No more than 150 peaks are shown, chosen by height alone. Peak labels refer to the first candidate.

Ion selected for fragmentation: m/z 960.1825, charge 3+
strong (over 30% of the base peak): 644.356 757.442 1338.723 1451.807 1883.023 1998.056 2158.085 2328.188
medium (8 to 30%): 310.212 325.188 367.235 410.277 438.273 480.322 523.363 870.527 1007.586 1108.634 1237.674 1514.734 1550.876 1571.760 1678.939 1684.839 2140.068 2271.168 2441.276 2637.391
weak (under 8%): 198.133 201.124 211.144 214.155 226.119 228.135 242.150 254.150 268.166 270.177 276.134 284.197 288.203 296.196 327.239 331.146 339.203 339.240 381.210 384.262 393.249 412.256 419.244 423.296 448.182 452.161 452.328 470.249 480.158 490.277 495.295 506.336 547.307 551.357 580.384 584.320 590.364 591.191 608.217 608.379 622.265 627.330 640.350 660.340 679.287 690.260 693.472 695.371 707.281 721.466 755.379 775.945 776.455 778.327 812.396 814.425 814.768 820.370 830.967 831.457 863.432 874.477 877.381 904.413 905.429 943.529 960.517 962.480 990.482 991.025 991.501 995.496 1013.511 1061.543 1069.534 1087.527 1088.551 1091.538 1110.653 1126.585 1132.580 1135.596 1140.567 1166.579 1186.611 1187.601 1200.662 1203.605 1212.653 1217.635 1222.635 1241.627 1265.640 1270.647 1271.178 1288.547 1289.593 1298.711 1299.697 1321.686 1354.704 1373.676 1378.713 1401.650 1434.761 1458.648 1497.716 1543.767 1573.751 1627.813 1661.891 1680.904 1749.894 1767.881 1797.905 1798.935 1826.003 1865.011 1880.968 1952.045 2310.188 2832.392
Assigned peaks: {"211.144": "internal LP", "214.155": "a3", "226.119": "internal PGA", "228.135": "internal QV", "242.150": "b3", "268.166": "internal GLP", "276.134": "internal FQ", "284.197": "internal LGI", "288.203": "y2", "310.212": "internal LPV", "331.146": "internal GIC(cam)", "339.203": "b4", "367.235": "internal GLPV", "410.277": "a5", "419.244": "y3", "423.296": "internal LPVL", "438.273": "b5", "448.182": "internal N(deam)GFQ", "480.158": "internal C(cam)N(deam)GF", "480.322": "internal PVLGI", "490.277": "y4", "523.363": "a6", "547.307": "y5", "551.357": "b6", "580.384": "a7", "590.364": "b7-18", "608.379": "b7", "627.330": "y6-17", "640.350": "internal PVLGIC(cam)", "644.356": "y6", "693.472": "a8", "721.466": "b8", "757.442": "y7", "775.945": "y14(2+)", "830.967": "y15-18(2+)", "831.457": "y15-17(2+)", "870.527": "y8", "991.025": "y18-17(2+)", "1007.586": "y9", "1108.634": "y10", "1237.674": "y11", "1321.686": "y12-17", "1338.723": "y12", "1451.807": "y13", "1550.876": "y14", "1678.939": "y15", "1826.003": "y16", "1865.011": "y17-18", "1883.023": "y17", "1998.056": "y18", "2140.068": "y19-18", "2158.085": "y19", "2271.168": "y20", "2310.188": "y21-18", "2328.188": "y21", "2441.276": "y22", "2637.391": "y24"}
Plausible peptides:
1) AGLPVLGIC(cam)N(deam)GFQVLTETHLLPGAMLR	0.99
PTMs: carbamidomethylation on C9 and deamidation on N10 | Calculated mass: 2877.5245 Da | Explained intensity: 78% | Precursor neutral mass: 2877.526 Da | Stretches of unproven order: A1-L3, L26-R27

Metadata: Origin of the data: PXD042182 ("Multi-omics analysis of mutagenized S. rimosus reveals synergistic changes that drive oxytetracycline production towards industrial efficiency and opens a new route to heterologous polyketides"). The sample was obtained from Streptomyces rimosus subsp. rimosus. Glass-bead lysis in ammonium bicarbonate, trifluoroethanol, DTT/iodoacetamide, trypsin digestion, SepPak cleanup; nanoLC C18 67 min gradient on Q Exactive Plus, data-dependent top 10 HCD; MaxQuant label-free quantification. The sample: material: cells. The protease here was trypsin. Multiply charged fragments may be listed at their singly charged m/z, since the data were charge-deconvoluted.